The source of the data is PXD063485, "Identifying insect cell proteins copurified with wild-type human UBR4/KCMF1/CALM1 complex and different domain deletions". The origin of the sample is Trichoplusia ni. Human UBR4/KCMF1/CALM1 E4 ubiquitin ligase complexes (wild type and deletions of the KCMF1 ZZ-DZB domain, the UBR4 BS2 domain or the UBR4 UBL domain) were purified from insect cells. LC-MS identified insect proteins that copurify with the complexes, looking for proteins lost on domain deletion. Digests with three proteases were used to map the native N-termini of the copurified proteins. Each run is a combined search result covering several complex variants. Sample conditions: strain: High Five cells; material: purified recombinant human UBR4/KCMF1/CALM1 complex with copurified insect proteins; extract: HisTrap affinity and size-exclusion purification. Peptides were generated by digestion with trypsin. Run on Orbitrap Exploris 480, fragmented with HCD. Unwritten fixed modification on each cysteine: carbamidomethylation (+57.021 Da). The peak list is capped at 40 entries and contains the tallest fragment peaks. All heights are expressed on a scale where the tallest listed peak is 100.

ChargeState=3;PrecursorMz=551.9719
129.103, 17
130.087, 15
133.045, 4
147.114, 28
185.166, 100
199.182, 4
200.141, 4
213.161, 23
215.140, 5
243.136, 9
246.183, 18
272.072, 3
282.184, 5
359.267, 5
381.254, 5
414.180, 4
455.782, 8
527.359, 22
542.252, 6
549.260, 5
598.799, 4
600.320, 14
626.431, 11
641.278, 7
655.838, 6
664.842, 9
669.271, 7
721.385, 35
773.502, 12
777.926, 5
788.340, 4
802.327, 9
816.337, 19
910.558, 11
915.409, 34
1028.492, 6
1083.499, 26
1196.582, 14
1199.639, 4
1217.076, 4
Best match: VILECEHFVPALVK
Chance of being right: 0.99
Modified residues: only the fixed ones; Elemental formula: C77H124N18O20S; Calculated monoisotopic mass: 1652.8960 Da; Share of listed intensity explained: 72%; Backbone bonds with an ion: 11 of 13; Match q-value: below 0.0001; Neutral mass: 1652.894 Da; Residues the ladder does not order: C5-E6, P10-A11
Explained peaks: 147.114 = y1; 246.183 = y2; 359.267 = y3; 527.359 = y5; 626.431 = y6; 773.502 = y7; 910.558 = y8; 455.782 = y8²⁺; 1199.639 = y10; 600.320 = y10²⁺; 664.842 = y11²⁺; 721.385 = y12²⁺; 777.926 = y13²⁺; 213.161 = b2; 1028.492 = b8; 129.103 = y1-H2O; 130.087 = y1-NH3; 655.838 = y11-H2O²⁺; 185.166 = a2; 215.140 = int LE-CO; 243.136 = int LE; 282.184 = int PAL; 381.254 = int VPAL; 414.180 = int EHF; 133.045 = imm. C(cam)